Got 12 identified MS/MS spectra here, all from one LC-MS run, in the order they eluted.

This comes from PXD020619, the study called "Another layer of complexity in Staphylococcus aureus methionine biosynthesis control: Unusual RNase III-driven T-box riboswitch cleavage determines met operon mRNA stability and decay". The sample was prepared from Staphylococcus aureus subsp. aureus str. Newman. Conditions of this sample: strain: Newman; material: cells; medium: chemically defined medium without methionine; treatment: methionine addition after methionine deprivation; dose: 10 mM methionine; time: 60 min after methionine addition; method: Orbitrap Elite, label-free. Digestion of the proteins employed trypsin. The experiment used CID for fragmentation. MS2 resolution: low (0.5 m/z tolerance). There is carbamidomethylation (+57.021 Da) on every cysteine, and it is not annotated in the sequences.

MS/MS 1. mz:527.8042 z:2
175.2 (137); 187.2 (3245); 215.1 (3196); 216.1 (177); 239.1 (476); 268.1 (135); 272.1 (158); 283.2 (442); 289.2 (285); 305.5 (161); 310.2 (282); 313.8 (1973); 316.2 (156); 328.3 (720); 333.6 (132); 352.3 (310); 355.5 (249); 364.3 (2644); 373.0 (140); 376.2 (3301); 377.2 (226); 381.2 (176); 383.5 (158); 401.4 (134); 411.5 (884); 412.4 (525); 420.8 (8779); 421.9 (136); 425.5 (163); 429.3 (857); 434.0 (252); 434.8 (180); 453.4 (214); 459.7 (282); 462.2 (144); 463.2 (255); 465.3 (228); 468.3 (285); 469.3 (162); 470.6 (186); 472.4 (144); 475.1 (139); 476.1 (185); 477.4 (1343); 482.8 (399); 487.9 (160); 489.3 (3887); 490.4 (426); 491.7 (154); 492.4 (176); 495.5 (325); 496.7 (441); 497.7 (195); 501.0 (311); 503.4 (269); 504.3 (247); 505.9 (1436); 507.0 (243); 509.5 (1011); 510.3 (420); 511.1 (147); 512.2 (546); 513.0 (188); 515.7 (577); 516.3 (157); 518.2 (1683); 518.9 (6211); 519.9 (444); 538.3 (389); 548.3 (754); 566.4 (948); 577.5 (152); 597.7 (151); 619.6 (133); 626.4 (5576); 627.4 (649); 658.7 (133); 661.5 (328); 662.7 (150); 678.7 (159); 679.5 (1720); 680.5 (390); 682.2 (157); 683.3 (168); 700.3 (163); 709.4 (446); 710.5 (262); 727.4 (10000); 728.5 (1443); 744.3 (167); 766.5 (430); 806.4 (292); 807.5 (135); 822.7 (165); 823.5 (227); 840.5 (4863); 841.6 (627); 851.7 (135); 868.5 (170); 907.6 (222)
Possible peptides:
* TLITHLSNR [very strong]
Error: +0.7 ppm | Bonds covered: 7 of 8 | Precursor neutral mass: 1053.594 Da | Residues the ladder does not order: N8-R9
Explained peaks: 289.2 is y2; 376.2 is y3; 489.3 is y4; 626.4 is y5; 313.8 is y5^2+; 727.4 is y6; 364.3 is y6^2+; 840.5 is y7; 420.8 is y7^2+; 477.4 is y8^2+; 215.1 is b2; 328.3 is b3; 429.3 is b4; 566.4 is b5; 679.5 is b6; 766.5 is b7; 709.4 is y6-H2O; 823.5 is y7-NH3; 310.2 is b3-H2O; 548.3 is b5-H2O; 661.5 is b6-H2O; 187.2 is a2; 518.9 is parent-H2O^2+; 377.2 is y3 iso1; 490.4 is y4 iso1; 627.4 is y5 iso1; 662.7 is b6-H2O iso1; 680.5 is b6 iso1; 728.5 is y6 iso1; 841.6 is y7 iso1

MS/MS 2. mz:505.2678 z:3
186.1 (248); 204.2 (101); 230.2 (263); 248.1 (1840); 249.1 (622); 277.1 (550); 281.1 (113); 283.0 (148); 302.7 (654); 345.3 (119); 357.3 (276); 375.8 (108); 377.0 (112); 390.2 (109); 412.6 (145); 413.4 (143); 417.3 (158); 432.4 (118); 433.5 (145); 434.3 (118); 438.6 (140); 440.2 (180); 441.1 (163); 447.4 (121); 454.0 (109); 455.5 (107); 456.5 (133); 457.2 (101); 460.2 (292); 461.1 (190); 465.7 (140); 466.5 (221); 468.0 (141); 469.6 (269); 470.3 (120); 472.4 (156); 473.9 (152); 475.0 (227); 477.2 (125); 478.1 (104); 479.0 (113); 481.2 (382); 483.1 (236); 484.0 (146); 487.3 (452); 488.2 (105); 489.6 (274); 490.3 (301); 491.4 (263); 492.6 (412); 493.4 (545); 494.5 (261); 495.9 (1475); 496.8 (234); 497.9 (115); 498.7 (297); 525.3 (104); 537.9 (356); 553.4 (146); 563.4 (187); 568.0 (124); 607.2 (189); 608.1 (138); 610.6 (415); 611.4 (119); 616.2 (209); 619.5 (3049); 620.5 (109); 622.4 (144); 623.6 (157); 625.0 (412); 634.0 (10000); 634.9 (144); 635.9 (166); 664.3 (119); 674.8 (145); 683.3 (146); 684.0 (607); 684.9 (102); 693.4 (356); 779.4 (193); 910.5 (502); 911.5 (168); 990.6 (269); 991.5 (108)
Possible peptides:
* FEYIKNDLKDTK [very strong]
Error: -0.6 ppm | Bonds covered: 6 of 11 | Precursor neutral mass: 1512.782 Da | Residues the ladder does not order: K5-D7, L8-D10, T11-K12
Explained peaks: 248.1 is y2; 302.7 is y5^2+; 481.2 is y8^2+; 537.9 is y9^2+; 619.5 is y10^2+; 684.0 is y11^2+; 277.1 is b2; 910.5 is b7; 634.0 is b10^2+; 230.2 is y2-H2O; 911.5 is b7 iso1

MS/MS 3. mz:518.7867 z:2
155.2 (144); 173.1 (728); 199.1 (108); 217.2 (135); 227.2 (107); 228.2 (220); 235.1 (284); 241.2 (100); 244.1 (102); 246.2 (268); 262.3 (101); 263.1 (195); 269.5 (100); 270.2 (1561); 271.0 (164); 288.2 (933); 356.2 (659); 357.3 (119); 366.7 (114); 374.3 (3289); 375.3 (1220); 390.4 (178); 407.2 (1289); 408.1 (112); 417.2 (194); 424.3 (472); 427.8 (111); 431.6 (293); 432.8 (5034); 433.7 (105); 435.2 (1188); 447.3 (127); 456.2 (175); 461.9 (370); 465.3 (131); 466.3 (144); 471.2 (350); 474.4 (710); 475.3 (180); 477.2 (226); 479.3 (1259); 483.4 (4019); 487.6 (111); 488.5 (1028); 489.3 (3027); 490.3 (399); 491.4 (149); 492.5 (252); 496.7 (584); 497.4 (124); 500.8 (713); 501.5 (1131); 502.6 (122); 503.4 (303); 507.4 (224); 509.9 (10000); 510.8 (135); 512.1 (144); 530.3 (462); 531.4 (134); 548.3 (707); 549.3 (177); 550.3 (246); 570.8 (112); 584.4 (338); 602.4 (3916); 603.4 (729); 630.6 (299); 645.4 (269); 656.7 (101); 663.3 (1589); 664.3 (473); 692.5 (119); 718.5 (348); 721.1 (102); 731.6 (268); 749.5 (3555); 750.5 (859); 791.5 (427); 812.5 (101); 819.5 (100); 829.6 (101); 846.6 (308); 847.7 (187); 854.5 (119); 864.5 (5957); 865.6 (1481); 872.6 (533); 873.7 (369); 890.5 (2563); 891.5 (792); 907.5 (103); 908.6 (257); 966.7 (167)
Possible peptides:
* ATDFIDKVK [very strong]
Error: -1.2 ppm | Bonds covered: 8 of 8 | Precursor neutral mass: 1035.559 Da | Residues the ladder does not order: none
Explained peaks: 246.2 is y2; 374.3 is y3; 489.3 is y4; 602.4 is y5; 749.5 is y6; 864.5 is y7; 432.8 is y7^2+; 483.4 is y8^2+; 173.1 is b2; 288.2 is b3; 435.2 is b4; 548.3 is b5; 663.3 is b6; 791.5 is b7; 890.5 is b8; 228.2 is y2-H2O; 356.2 is y3-H2O; 471.2 is y4-H2O; 584.4 is y5-H2O; 270.2 is b3-H2O; 530.3 is b5-H2O; 645.4 is b6-H2O; 872.6 is b8-H2O; 407.2 is a4; 509.9 is parent-H2O^2+; 490.3 is y4 iso1; 531.4 is b5-H2O iso1; 549.3 is b5 iso1; 603.4 is y5 iso1; 664.3 is b6 iso1; 750.5 is y6 iso1; 865.6 is y7 iso1; 873.7 is b8-H2O iso1; 891.5 is b8 iso1

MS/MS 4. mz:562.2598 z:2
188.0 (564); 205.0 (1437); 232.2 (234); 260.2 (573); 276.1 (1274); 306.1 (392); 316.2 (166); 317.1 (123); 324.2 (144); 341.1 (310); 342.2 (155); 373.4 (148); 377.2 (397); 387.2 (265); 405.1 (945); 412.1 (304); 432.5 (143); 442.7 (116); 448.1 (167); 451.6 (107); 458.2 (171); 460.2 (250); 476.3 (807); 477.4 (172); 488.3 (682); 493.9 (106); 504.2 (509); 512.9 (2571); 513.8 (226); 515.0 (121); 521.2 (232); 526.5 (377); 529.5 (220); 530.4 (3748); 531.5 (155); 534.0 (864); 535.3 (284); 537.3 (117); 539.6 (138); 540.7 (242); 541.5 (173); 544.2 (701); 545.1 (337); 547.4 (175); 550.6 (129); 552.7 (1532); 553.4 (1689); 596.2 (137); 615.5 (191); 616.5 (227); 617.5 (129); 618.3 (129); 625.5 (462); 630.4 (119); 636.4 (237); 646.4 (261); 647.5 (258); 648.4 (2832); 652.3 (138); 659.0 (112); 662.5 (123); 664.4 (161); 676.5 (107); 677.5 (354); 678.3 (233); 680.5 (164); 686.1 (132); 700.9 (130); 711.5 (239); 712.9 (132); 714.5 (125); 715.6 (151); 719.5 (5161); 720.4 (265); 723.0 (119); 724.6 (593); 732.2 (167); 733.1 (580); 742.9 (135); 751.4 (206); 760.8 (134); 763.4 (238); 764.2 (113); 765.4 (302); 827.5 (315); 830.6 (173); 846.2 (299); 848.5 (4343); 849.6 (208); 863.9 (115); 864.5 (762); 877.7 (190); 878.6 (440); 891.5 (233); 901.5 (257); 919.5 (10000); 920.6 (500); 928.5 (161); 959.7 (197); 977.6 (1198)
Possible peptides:
* GM(ox)AEACDILK [very strong]
Error: +0.1 ppm | Bonds covered: 9 of 9 | Precursor neutral mass: 1122.505 Da | Residues the ladder does not order: none
Explained peaks: 260.2 is y2; 488.3 is y4; 648.4 is y5; 719.5 is y6; 848.5 is y7; 919.5 is y8; 534.0 is y9^2+; 205.0 is b2; 276.1 is b3; 405.1 is b4; 476.3 is b5; 636.4 is b6; 751.4 is b7; 864.5 is b8; 977.6 is b9; 901.5 is y8-H2O; 387.2 is b4-H2O; 377.2 is a4; 553.4 is parent-H2O^2+; 477.4 is b5 iso1; 720.4 is y6 iso1; 849.6 is y7 iso1; 920.6 is y8 iso1

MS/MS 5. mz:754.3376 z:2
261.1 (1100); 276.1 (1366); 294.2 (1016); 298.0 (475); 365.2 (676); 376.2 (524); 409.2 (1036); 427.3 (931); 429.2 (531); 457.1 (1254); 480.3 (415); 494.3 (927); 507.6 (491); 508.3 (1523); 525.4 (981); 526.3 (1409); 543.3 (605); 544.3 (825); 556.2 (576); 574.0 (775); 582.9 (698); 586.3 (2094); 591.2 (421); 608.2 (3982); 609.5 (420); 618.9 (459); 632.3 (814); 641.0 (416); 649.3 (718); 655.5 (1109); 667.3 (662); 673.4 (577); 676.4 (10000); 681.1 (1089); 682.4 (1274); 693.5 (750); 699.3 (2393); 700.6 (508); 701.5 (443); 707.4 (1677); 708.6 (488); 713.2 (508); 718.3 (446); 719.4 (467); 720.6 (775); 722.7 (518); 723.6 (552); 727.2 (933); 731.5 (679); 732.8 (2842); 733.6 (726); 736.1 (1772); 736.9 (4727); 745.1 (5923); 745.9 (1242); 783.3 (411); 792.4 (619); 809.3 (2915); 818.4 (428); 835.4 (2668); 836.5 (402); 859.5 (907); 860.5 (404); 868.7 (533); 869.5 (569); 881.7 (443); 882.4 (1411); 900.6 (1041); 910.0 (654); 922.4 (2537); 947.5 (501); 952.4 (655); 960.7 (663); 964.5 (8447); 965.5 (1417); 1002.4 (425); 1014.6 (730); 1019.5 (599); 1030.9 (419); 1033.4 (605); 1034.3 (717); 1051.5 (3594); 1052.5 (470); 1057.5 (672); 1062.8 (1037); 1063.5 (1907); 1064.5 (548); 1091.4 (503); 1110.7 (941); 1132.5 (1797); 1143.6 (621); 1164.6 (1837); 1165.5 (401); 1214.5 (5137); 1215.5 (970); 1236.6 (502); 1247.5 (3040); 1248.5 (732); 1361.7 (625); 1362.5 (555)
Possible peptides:
* GVHYEICCIDNK [very strong]
Error: +0.7 ppm | Bonds covered: 10 of 11 | Precursor neutral mass: 1506.661 Da | Residues the ladder does not order: G1-V2
Explained peaks: 261.1 is y2; 376.2 is y3; 649.3 is y5; 809.3 is y6; 922.4 is y7; 1051.5 is y8; 526.3 is y8^2+; 1214.5 is y9; 608.2 is y9^2+; 676.4 is y10^2+; 294.2 is b3; 457.1 is b4; 586.3 is b5; 699.3 is b6; 859.5 is b7; 1019.5 is b8; 1132.5 is b9; 1247.5 is b10; 1361.7 is b11; 632.3 is y5-NH3; 792.4 is y6-NH3; 1033.4 is y8-H2O; 276.1 is b3-H2O; 429.2 is a4; 745.1 is parent-H2O^2+; 860.5 is b7 iso1; 1052.5 is y8 iso1; 1215.5 is y9 iso1; 1248.5 is b10 iso1; 1362.5 is b11 iso1

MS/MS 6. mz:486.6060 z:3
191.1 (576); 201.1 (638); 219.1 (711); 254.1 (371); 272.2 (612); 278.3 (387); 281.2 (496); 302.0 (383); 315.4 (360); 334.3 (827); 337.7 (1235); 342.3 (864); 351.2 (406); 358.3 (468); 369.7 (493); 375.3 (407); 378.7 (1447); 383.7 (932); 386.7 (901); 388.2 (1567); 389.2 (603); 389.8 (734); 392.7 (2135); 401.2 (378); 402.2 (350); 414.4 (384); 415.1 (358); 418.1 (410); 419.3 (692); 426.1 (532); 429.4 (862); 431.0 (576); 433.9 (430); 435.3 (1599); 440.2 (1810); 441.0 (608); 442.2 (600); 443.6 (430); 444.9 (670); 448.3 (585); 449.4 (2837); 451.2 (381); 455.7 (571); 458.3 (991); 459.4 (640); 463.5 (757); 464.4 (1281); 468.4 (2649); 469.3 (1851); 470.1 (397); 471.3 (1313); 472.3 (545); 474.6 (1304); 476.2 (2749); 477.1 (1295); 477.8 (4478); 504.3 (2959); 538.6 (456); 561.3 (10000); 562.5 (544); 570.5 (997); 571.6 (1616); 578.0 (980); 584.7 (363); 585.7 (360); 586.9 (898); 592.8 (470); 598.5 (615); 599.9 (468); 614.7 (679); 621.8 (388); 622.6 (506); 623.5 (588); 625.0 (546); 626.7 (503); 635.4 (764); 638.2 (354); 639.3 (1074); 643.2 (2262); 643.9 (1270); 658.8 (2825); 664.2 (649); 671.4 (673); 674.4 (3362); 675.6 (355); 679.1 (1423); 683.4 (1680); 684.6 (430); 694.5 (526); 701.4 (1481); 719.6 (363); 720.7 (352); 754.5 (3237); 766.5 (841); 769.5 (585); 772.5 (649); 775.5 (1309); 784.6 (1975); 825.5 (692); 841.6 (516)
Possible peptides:
* LKNVDITLGPEMK [very strong]
Error: +0.2 ppm | Bonds covered: 6 of 12 | Precursor neutral mass: 1456.796 Da | Residues the ladder does not order: L1-D5, P10-E11, M12-K13
Explained peaks: 278.3 is y2; 504.3 is y4; 561.3 is y5; 674.4 is y6; 337.7 is y6^2+; 775.5 is y7; 388.2 is y7^2+; 570.5 is b5; 683.4 is b6; 342.3 is b6^2+; 784.6 is b7; 392.7 is b7^2+; 449.4 is b8^2+; 477.8 is b9^2+; 766.5 is b7-H2O; 383.7 is b7-H2O^2+; 684.6 is b6 iso1

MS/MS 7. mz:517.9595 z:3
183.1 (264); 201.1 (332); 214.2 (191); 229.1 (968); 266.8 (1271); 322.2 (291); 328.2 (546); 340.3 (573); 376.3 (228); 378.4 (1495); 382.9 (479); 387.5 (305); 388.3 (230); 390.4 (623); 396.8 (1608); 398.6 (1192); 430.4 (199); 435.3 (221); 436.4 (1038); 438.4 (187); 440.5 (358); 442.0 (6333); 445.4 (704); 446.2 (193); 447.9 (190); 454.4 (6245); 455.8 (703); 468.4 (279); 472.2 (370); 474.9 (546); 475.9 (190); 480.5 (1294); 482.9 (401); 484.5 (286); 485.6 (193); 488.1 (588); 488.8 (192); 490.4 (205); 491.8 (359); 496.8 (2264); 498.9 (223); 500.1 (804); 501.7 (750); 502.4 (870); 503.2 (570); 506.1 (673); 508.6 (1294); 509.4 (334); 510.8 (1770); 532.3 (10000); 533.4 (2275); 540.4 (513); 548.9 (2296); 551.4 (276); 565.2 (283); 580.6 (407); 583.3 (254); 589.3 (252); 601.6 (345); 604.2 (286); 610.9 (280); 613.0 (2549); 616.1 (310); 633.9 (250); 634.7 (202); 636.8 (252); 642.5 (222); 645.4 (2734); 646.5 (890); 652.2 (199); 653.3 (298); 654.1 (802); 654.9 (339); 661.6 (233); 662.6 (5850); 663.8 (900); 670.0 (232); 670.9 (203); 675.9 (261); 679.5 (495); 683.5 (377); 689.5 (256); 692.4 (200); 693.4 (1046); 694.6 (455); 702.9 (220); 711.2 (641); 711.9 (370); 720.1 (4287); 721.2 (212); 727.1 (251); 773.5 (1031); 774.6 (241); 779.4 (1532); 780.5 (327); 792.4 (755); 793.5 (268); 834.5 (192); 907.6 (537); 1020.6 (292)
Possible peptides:
* IDVKGEHQLPLFR [very strong]
Error: -0.2 ppm | Bonds covered: 10 of 12 | Precursor neutral mass: 1550.857 Da | Residues the ladder does not order: G5-E6, F12-R13
Explained peaks: 322.2 is y2; 435.3 is y3; 532.3 is y4; 266.8 is y4^2+; 645.4 is y5; 773.5 is y6; 455.8 is y7^2+; 548.9 is y9^2+; 613.0 is y10^2+; 662.6 is y11^2+; 442.0 is y11^3+; 720.1 is y12^2+; 480.5 is y12^3+; 229.1 is b2; 328.2 is b3; 779.4 is b7; 454.4 is b8^2+; 1020.6 is b9; 510.8 is b9^2+; 201.1 is a2; 533.4 is y4 iso1; 646.5 is y5 iso1; 774.6 is y6 iso1; 780.5 is b7 iso1

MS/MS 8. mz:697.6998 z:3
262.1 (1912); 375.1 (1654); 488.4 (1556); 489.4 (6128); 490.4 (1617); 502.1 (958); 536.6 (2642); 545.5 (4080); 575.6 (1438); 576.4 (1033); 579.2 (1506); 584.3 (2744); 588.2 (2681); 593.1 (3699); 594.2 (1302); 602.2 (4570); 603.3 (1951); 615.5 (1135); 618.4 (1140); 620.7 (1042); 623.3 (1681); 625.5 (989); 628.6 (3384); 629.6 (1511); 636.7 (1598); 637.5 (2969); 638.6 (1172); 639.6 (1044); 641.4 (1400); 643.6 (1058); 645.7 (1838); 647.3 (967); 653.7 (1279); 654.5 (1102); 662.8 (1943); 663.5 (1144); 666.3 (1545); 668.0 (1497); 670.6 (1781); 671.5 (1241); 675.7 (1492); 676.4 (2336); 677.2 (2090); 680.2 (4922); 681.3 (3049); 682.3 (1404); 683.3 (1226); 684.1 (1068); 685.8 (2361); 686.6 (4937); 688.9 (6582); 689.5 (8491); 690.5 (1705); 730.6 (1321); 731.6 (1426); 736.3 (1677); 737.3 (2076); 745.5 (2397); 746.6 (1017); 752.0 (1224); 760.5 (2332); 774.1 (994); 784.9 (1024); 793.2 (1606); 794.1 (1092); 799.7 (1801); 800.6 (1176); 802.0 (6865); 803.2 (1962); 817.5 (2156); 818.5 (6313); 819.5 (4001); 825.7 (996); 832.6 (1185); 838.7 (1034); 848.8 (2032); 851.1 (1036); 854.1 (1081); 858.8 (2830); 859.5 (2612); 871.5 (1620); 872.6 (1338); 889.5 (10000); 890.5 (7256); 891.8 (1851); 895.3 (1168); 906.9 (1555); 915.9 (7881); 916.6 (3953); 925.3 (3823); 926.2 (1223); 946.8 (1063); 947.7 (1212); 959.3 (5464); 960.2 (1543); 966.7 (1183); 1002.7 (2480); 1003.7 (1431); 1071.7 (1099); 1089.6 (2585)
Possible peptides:
* NKPNYISGQSIAESLNISR [very strong]
Error: +0.9 ppm | Bonds covered: 9 of 18 | Precursor neutral mass: 2090.078 Da | Residues the ladder does not order: N1-K2, P3-S7, G8-I11, N16-I17
Explained peaks: 262.1 is y2; 489.4 is y4; 689.5 is y6; 818.5 is y7; 889.5 is y8; 925.3 is y17^2+; 817.5 is b7; 602.2 is b11^2+; 637.5 is b12^2+; 745.5 is b14^2+; 802.0 is b15^2+; 915.9 is b17^2+; 959.3 is b18^2+; 871.5 is y8-H2O; 593.1 is b11-H2O^2+; 502.1 is y9^2+ or b9^2+; 545.5 is y10^2+ or b10^2+; 1002.7 is y9 or b9; 1089.6 is y10 or b10; 490.4 is y4 iso1; 690.5 is y6 iso1; 890.5 is y8 iso1

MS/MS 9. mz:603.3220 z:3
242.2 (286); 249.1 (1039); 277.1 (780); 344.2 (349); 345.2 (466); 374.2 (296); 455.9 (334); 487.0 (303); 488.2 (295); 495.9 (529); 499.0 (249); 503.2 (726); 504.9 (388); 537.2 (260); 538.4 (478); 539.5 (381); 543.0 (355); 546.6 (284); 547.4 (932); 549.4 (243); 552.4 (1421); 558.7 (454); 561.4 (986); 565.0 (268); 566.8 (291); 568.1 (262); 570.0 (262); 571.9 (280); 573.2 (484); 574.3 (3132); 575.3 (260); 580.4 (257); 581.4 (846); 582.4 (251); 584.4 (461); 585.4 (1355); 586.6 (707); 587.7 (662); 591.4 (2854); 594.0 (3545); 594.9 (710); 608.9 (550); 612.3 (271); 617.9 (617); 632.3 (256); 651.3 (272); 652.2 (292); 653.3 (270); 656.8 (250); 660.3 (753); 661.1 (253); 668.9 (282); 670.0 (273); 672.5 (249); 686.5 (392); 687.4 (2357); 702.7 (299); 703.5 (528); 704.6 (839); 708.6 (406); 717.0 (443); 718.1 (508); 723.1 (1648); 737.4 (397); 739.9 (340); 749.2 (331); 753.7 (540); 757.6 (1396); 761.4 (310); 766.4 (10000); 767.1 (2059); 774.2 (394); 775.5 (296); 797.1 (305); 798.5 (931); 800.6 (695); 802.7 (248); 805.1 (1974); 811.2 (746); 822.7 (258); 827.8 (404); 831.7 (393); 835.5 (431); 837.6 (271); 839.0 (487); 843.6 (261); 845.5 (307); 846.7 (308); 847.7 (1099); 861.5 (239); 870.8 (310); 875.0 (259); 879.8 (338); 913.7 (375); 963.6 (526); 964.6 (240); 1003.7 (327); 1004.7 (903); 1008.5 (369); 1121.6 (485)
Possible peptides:
* LYSTDKGDQLIAELNK [very strong]
Error: +4.3 ppm | Bonds covered: 9 of 15 | Precursor neutral mass: 1806.944 Da | Residues the ladder does not order: T4-D5, K6-Q9, L14-K16
Explained peaks: 374.2 is y3; 503.2 is y4; 574.3 is y5; 687.4 is y6; 800.6 is y7; 723.1 is y13^2+; 766.4 is y14^2+; 847.7 is y15^2+; 277.1 is b2; 580.4 is b5; 1008.5 is b9; 1121.6 is b10; 561.4 is b10^2+; 757.6 is y14-H2O^2+; 552.4 is b10-H2O^2+; 249.1 is a2; 575.3 is y5 iso1

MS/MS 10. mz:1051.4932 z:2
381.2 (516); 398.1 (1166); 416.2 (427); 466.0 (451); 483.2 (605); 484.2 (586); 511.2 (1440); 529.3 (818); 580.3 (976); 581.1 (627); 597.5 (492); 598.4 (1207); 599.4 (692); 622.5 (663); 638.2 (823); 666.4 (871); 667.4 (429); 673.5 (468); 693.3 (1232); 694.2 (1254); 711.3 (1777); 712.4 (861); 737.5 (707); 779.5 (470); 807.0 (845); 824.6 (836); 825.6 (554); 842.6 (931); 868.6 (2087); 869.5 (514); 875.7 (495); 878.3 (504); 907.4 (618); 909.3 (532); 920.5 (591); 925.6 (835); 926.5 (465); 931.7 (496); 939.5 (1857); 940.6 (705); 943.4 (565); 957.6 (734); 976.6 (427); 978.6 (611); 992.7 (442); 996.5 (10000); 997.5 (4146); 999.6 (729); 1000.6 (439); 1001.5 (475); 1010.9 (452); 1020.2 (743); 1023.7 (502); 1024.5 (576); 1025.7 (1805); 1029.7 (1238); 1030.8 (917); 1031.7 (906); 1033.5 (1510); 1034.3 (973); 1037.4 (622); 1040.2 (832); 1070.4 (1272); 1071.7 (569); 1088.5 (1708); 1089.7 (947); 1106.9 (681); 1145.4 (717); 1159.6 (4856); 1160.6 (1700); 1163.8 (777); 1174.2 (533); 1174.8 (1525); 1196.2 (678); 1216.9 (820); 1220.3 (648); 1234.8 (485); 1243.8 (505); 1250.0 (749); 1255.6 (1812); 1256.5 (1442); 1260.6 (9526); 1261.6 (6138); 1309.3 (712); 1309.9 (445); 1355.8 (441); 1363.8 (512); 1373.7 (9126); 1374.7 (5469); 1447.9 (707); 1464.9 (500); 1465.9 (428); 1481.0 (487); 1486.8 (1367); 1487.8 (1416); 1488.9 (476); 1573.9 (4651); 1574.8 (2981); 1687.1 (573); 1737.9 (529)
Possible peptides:
* EGNDISIITYGAMVQESM(ox)K [strong]
* EGNDISIITYGAM(ox)VQESMK [very weak]
Localization is not certain.
Error: +0.5 ppm | Bonds covered: 12 of 18 | Precursor neutral mass: 2100.972 Da | Residues the ladder does not order: E1-D4, Q15-E16, S17-K19
Explained peaks (best match): 381.2 is y3; 638.2 is y5; 737.5 is y6; 868.6 is y7; 939.5 is y8; 996.5 is y9; 1159.6 is y10; 580.3 is y10^2+; 1260.6 is y11; 1373.7 is y12; 1486.8 is y13; 1573.9 is y14; 416.2 is b4; 529.3 is b5; 842.6 is b8; 943.4 is b9; 1234.8 is b12; 1464.9 is b14; 398.1 is b4-H2O; 511.2 is b5-H2O; 598.4 is b6-H2O; 711.3 is b7-H2O; 824.6 is b8-H2O; 925.6 is b9-H2O; 1088.5 is b10-H2O; 869.5 is y7 iso1; 940.6 is y8 iso1; 997.5 is y9 iso1; 1089.7 is b10-H2O iso1; 1160.6 is y10 iso1; 1261.6 is y11 iso1; 1374.7 is y12 iso1; 1465.9 is b14 iso1; 1487.8 is y13 iso1

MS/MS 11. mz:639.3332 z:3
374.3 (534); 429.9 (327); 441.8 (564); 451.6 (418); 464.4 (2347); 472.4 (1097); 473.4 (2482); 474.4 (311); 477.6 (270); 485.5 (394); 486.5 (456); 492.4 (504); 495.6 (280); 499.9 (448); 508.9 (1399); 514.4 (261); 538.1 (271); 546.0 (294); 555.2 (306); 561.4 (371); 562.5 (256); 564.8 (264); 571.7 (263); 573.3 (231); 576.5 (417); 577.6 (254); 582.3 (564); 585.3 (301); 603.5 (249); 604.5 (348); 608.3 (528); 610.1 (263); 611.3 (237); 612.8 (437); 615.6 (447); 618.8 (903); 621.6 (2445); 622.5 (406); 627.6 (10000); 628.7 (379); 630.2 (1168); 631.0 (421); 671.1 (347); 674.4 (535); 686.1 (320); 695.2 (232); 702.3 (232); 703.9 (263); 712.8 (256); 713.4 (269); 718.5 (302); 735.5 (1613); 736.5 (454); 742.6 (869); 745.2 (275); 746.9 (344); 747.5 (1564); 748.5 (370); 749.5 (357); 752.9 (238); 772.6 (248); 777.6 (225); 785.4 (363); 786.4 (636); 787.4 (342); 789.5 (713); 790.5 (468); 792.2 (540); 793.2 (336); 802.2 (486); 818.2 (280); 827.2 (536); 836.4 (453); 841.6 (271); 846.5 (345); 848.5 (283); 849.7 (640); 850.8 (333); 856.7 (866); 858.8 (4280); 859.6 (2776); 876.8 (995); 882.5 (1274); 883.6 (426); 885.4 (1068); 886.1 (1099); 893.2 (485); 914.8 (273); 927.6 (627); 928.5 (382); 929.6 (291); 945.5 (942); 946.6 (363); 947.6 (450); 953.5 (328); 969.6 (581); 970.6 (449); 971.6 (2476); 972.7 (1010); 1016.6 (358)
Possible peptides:
* KGFEVLDGTSFNEFVVK [very strong]
Error: +2.6 ppm | Bonds covered: 9 of 16 | Precursor neutral mass: 1914.978 Da | Residues the ladder does not order: K1-V5, F14-K17
Explained peaks: 492.4 is y4; 621.6 is y5; 735.5 is y6; 882.5 is y7; 969.6 is y8; 561.4 is b5; 674.4 is b6; 789.5 is b7; 846.5 is b8; 947.6 is b9; 508.9 is b10-H2O^2+; 876.8 is b16-H2O^2+; 885.4 is b16^2+ or y16-H2O^2+; 622.5 is y5 iso1; 736.5 is y6 iso1; 790.5 is b7 iso1; 883.6 is y7 iso1; 970.6 is y8 iso1

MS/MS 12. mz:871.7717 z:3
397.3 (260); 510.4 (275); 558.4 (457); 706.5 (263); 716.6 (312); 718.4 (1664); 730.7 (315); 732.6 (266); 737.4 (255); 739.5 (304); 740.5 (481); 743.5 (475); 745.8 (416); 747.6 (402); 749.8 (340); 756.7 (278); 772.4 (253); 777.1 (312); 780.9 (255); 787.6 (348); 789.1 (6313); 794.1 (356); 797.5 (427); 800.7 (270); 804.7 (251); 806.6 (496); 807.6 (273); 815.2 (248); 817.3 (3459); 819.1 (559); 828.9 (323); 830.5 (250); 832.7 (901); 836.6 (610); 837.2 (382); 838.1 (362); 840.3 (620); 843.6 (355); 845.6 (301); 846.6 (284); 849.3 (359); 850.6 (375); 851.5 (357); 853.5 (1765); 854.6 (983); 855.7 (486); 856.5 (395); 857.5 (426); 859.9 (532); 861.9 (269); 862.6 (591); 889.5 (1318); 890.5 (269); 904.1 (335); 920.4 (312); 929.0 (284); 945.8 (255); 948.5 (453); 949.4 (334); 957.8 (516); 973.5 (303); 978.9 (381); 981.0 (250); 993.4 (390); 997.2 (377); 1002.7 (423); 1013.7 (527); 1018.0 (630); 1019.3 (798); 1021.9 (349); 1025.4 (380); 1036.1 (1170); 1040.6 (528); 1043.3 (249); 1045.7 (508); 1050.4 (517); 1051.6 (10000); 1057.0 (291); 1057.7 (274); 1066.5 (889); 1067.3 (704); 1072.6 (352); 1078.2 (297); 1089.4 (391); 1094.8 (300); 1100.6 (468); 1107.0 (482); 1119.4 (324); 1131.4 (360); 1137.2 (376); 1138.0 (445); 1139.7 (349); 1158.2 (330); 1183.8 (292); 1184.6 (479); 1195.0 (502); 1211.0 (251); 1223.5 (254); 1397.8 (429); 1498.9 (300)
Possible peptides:
* DVNTLTIDTEEPVALIGNPPYGER [strong]
Error: -1.4 ppm | Bonds covered: 7 of 23 | Precursor neutral mass: 2612.293 Da | Residues the ladder does not order: D1-L5, T6-T9, E10-A14, P19-R24
Explained peaks: 718.4 is y6; 832.7 is y7; 889.5 is y8; 1002.7 is y9; 1036.1 is y19^2+; 973.5 is b9; 1498.9 is b14; 890.5 is y8 iso1